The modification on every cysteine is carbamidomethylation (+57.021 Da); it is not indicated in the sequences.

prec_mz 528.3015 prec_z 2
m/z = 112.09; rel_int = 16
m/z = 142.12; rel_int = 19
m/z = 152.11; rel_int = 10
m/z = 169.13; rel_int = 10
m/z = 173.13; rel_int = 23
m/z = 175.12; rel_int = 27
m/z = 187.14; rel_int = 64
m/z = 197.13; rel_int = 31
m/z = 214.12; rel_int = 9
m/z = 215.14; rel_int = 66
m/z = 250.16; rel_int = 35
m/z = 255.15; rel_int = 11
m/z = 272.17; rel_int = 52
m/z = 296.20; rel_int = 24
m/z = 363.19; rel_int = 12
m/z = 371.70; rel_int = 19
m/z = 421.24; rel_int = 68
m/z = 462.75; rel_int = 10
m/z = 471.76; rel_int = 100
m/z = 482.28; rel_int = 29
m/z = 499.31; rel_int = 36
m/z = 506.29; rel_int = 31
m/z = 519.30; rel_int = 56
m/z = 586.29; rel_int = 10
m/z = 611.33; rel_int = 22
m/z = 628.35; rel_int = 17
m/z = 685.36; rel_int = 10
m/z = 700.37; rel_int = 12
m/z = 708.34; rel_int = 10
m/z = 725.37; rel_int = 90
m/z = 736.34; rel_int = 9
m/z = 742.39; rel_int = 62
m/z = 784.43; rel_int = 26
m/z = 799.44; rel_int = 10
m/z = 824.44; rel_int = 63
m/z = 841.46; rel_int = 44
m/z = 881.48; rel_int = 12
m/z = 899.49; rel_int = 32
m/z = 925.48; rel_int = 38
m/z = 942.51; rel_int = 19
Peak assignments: 175.12: y1 +R | 272.17: y2 +P | 499.31: y4 +AR | 250.16: y4 2+ | 628.35: y5 +E | 742.39: y6 +N | 371.70: y6 2+ | 841.46: y7 +V | 421.24: y7 2+ | 942.51: y8 +T | 471.76: y8 2+ | 215.14: b2 +LT | 784.43: b7 | 881.48: b8 +P | 255.15: y2-NH3 | 482.28: y4-NH3 | 611.33: y5-NH3 | 725.37: y6-NH3 | 363.19: y6-NH3 2+ | 824.44: y7-NH3 | 925.48: y8-NH3 | 462.75: y8-H2O 2+ | 197.13: b2-H2O | 296.20: b3-H2O | 187.14: a2 | 519.30: precursor-H2O 2+ | 214.12: internal-VN | 112.09: imm. R-NH3
ID: LTVNEARPR
Probability correct: 0.99
Modified residues: none; Chemical formula: C44H78N16O14; Theoretical neutral mass: 1054.5883 Da; Precursor error: +0.1 ppm; Bond coverage: 7 of 8; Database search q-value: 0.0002; From protein: RNA-binding protein (GQ588_03120, A0A857DFX5); Protein's organism: Dehalobacter restrictus; Residues whose order the peaks leave open: A6-R7

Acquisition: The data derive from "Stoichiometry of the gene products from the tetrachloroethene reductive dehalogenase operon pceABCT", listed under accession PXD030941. The material is from Dehalobacter restrictus. The protein sample was treated with trypsin for digestion. Setup: Orbitrap Exploris 480, HCD.